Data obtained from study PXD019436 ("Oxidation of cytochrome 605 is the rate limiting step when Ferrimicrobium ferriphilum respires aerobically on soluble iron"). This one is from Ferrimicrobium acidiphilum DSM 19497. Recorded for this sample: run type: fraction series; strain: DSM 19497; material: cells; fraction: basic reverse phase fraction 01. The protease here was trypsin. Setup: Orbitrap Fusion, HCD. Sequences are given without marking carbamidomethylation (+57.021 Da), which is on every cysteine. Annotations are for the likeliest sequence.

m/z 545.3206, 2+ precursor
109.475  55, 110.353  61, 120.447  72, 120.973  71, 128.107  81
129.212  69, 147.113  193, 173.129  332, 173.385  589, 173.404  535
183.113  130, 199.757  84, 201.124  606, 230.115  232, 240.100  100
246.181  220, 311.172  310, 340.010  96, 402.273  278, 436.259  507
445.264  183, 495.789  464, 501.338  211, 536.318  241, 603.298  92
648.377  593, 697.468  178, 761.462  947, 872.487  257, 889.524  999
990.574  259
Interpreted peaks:
mz,ion
147.113,y1 +K
246.181,y2 +V
402.273,y4 +GV
501.338,y5 +V
648.377,y6 +M(+15.99)
761.462,y7 +L
889.524,y8 +Q
445.264,y8++
990.574,y9 +T
495.789,y9++
201.124,b2 +VT
697.468,y7-CH4SO
872.487,y8-NH3
183.113,b2-H2O
311.172,b3-H2O
173.129,a2
536.318,parent-H2O++
230.115,internal TQ
Candidates, best first:
* VTQLM(+15.99)VGVVK [near certain, 99%]
PTMs: oxidation on M5; Chemical formula: C48H88N12O14S; Precursor mass error: +0.3 ppm; Share of listed intensity explained: 73%; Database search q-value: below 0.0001; Taxon: Ferrimicrobium acidiphilum; Order taken from the database: G7-V8